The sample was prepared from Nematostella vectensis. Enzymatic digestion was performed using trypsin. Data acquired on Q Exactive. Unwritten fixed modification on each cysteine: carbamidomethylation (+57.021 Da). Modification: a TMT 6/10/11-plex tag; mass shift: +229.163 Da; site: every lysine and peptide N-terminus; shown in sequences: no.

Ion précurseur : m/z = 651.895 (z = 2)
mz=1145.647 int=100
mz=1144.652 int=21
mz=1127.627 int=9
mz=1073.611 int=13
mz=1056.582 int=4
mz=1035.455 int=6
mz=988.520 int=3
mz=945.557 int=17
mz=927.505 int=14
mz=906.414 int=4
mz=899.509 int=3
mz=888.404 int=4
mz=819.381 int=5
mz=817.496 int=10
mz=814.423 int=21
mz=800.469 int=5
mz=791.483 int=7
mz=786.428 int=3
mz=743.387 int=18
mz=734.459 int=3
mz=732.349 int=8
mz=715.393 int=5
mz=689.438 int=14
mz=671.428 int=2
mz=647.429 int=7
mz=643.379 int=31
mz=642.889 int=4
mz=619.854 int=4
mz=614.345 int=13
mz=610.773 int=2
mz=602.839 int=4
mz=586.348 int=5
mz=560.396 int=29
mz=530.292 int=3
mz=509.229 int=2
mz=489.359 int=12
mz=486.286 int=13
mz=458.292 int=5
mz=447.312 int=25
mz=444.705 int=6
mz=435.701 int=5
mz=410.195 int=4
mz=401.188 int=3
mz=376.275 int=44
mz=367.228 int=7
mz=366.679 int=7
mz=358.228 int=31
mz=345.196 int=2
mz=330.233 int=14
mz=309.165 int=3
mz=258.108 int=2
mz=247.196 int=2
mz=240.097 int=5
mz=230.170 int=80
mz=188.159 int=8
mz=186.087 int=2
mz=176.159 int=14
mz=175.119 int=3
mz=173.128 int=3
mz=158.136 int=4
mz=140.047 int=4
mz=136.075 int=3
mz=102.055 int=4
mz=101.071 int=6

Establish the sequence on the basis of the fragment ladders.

Since the precursor at m/z 651.895 has charge 2+, its neutral mass is 1301.775 Da.

With water plus a proton (19.018) as the starting point, the y ladder from the C-terminus reads:
y1 376.275: +357.257 = K(+229.16)
y2 489.359: +113.084 = L/I
y3 560.396: +71.037 = A
y4 689.438: +129.042 = E
y5 817.496: +128.058 = Q
y6 945.557: +128.061 = Q
Taking the last y ion from MH+ leaves 357.23 = Q with the terminal +229.16

b ladder, read from the N-terminal end, beginning with a proton (1.007):
b1 358.228: +357.221 = Q with the terminal +229.16
b2 486.286: +128.058 = Q
b3 614.345: +128.059 = Q
b4 743.387: +129.042 = E
b5 814.423: +71.036 = A
b6 927.505: +113.082 = L/I
Taking water and the last b ion from MH+ leaves 357.27 = K(+229.16)

Assigned peptide QQQEALK, theoretical mass 1301.771 Da. Telling L from I takes more than these masses.

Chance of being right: 0.99
Fragment assignments: 101.071 Imm-Q; 102.055 Imm-E; 230.170 whole tag; 240.097 int QE-H2O; 258.108 int QE; 330.233 a1; 358.228 b1; 376.275 y1; 458.292 a2; 486.286 b2; 489.359 y2; 560.396 y3; 586.348 a3; 614.345 b3; 642.889 precursor-H2O 2+; 643.379 precursor-NH3 2+; 671.428 y4-H2O; 689.438 y4; 715.393 a4; 743.387 b4; 786.428 a5; 800.469 y5-NH3; 814.423 b5; 817.496 y5; 899.509 a6; 927.505 b6; 945.557 y6